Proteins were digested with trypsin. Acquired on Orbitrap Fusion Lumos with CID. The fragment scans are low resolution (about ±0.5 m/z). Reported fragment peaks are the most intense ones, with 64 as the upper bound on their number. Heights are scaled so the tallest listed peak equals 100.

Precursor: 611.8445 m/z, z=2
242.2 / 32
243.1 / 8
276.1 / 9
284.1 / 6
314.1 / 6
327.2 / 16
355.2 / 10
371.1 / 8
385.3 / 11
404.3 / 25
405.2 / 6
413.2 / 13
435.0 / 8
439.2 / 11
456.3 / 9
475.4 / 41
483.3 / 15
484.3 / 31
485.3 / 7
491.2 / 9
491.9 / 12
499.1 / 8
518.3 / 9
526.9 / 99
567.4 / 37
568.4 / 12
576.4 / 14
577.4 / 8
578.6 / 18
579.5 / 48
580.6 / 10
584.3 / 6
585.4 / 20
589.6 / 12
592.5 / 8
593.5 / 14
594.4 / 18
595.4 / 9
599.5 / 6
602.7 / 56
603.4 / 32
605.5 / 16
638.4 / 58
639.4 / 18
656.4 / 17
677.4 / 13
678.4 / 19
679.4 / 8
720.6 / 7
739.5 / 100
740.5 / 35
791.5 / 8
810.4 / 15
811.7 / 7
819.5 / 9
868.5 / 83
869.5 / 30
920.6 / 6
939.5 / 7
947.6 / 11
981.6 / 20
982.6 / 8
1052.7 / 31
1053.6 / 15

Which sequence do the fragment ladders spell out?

The precursor at m/z 611.8445, charge 2+, has a neutral mass of 1221.674 Da.

The y series is read from the C-terminus and starts from water plus a proton (19.018):
y? 404.3: +385.3 = a gap (residues unknown)
y? 475.4: +71.1 = A
y? 638.4: +163.0 = Y
y? 739.5: +101.1 = T
y? 868.5: +129.0 = E
y? 981.6: +113.1 = L/I
y? 1052.7: +71.1 = A
Beyond the last y ion, up to the whole peptide (MH+): 170.0 = a gap that fits A + V, or G + L/I (order open)

Here is the b series, read from the N-terminus and starting from a proton (1.007):
b? 242.2: +241.2 = a gap that fits K/Q + L/I (order open)
b? 355.2: +113.0 = L/I
b? 484.3: +129.1 = E
b? 585.4: +101.1 = T
b? 819.5: +234.1 = a gap that fits A + Y, or F + S, or H + P, or M(+15.99) + S (order open)
b? 920.6: +101.1 = T
From the end of the b ladder to the whole peptide (MH+, less water): 284.1 = a gap that fits F + H, or H + M(+15.99), or K/Q + R (order open)

Together the steps give <gap 170.0>ALETYAT<gap 284.1>, with each open stretch written as its mass. Any L could be I.

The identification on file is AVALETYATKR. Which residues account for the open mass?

Gap 170.0 -> AV (170.106)
Gap 284.1 -> KR (284.196)
The peptide's calculated mass is 1221.672 Da.

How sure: 99%
Peaks accounted for:
  404.3 y3
  475.4 y4
  638.4 y5
  739.5 y6
  868.5 y7
  435.0 y7 2+
  981.6 y8
  491.2 y8 2+
  1052.7 y9
  526.9 y9 2+
  576.4 y10 2+
  242.2 b3
  355.2 b4
  484.3 b5
  585.4 b6
  819.5 b8
  920.6 b9
  327.2 a4
  456.3 a5
  791.5 a8
  567.4 b6-H2O or y10-H2O 2+
  602.7 p-H2O 2+
  405.2 y3 iso1
  485.3 b5 iso1
  639.4 y5 iso1
  740.5 y6 iso1
  869.5 y7 iso1
  982.6 y8 iso1
  1053.6 y9 iso1